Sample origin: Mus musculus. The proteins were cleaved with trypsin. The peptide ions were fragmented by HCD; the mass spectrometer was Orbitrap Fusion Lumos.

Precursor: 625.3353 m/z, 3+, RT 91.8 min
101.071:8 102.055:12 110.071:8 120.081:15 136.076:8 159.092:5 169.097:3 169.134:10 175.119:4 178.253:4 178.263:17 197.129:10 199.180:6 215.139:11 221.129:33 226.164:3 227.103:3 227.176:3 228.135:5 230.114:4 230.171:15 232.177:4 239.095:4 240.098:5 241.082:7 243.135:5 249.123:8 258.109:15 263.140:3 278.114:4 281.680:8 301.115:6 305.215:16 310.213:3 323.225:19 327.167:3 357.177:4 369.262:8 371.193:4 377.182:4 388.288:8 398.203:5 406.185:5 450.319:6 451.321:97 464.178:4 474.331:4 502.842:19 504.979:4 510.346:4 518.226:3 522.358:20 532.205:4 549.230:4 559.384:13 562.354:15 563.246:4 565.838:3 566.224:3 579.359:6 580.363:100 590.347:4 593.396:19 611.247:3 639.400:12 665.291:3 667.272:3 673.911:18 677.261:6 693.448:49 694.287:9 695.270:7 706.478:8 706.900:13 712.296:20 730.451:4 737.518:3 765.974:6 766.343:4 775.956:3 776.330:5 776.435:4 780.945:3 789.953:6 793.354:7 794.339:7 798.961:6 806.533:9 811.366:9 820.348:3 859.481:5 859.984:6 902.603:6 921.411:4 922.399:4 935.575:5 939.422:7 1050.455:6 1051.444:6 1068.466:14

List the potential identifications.
TFGENYVQELLEK[TMTpro] (high)

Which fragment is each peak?
101.071 imm Q
102.055 imm E
120.081 imm F
136.076 imm Y
199.180 int(LL-CO)
215.139 int(EL-CO)
221.129 a2+
226.164 y1++
227.176 int(LL)
228.135 int(VQ)
230.114 int(QE-CO)
240.098 int(QE-H2O)
243.135 int(EL)
249.123 b2+
258.109 int(QE)
263.140 int(YV)
278.114 int(NY)
281.680 y2-H2O++
301.115 int(GEN)
305.215 intact tag
357.177 int(VQE)
371.193 int(QEL)
377.182 int(NYV)
451.321 y1+
464.178 int(GENY)
532.205 b5-NH3+
549.230 b5+
562.354 y2-H2O+
580.363 y2+
693.448 y3+
694.287 b6-H2O+
695.270 b6-NH3+
712.296 b6+
793.354 b7-H2O+
794.339 b7-NH3+
806.533 y4+
811.366 b7+
921.411 b8-H2O+
922.399 b8-NH3+
935.575 y5+
939.422 b8+
1050.455 b9-H2O+
1051.444 b9-NH3+
1068.466 b9+

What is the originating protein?
Pyridoxal phosphate homeostasis protein (Plpbp, Q9Z2Y8), residues 64 to 76.

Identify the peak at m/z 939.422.
Ion: b8+. m/z: 939.422. Corresponds to the first 8 residues (TFGENYVQ), charge 1+.

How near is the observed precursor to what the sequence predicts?
By calculation the m/z is 625.3337, which means an error of +2.5 ppm.

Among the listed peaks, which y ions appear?
y1, y2, y3, y4 and y5.